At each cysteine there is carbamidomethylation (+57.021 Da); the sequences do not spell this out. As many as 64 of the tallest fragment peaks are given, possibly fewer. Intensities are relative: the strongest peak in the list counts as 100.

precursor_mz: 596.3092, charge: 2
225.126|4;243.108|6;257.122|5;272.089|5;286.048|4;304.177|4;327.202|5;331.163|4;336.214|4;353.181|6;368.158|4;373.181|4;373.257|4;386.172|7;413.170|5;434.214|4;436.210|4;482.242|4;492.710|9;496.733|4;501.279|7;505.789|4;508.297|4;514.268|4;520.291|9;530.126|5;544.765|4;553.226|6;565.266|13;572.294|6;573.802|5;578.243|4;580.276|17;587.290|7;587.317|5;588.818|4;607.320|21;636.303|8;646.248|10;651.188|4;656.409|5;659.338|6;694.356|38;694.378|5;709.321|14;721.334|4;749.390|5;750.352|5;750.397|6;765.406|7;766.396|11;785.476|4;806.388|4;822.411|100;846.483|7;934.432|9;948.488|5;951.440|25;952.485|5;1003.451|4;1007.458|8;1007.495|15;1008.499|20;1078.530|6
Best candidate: LAGQGASSTMLR
Conf.: confident, 99%
Molecular formula: C48H86N16O17S | Calculated monoisotopic mass: 1190.6078 Da | Error: -3.3 ppm | Bonds covered: 6 of 11 | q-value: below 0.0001 | Protein: Fumarate reductase (osm1, O13755) | Precursor neutral mass: 1190.604 Da | Order taken from the database: G3-Q4, G5-A6, T9-R12
Fragment ions:
- 822.411: y8
- 694.356: y6
- 607.320: y5
- 1007.495: y10
- 520.291: y4
- 243.108: int(GQG)
- 1078.530: y11
- 353.181: b4-NH3
- 257.122: int(AGQ)
Looks chimeric with: EIQALAPSSM[Oxidation]K, charge 2, m/z 595.81; its peaks: y5 565.266, y6 636.303, y7 749.390, y9 948.488

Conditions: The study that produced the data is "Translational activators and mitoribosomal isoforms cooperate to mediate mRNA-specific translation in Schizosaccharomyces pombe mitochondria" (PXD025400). In terms of species, the sample is from Schizosaccharomyces pombe 927. Anti-cMyc immunoprecipitation from mitochondria (Mg2+), short SDS-PAGE migration, Coomassie staining, in-gel trypsin digestion; nanoElute C18 Aurora column 100 min gradient, timsTOF Pro PASEF DDA, m/z 100-1700. Sample conditions: material: mitochondria; extract: anti-cMyc immunoprecipitate. Digestion of the proteins employed trypsin. The instrument in this experiment was timsTOF Pro.